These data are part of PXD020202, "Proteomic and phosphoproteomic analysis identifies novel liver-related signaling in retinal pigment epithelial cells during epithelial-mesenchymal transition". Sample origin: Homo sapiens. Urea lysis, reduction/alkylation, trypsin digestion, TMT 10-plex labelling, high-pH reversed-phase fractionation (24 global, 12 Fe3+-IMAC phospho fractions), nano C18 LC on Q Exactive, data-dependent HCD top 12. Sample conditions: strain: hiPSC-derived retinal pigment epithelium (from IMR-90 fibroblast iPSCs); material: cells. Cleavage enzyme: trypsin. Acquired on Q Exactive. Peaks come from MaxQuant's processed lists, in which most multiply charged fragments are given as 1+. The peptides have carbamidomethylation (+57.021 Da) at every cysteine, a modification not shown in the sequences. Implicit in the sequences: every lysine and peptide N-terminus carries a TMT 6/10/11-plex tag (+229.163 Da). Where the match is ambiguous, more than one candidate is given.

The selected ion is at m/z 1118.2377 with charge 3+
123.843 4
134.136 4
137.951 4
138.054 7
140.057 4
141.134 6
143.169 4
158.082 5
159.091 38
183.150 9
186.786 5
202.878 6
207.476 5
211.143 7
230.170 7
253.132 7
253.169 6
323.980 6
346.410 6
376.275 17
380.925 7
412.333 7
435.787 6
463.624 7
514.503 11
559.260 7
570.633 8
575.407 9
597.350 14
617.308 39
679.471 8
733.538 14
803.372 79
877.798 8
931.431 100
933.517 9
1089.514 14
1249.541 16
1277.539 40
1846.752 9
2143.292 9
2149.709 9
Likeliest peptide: NTGDADQWCPLLETLTDAEMEKK (90%)
Molecular formula: C136[13C]12H237N32[15N]3O48S2 | Calculated monoisotopic mass: 3351.6935 Da | Matched intensity: 66% | Bonds covered: 8 of 22 | Protein's organism: Homo sapiens
Peak labels: imm(W) 159.091; int PL-CO 183.150; int PL 211.143; whole tag 230.170; y1 376.275; y6^2 597.350; b4 617.308; y2 733.538; b6 803.372; b7 931.431; y12^2 933.517; a9 1249.541; b9 1277.539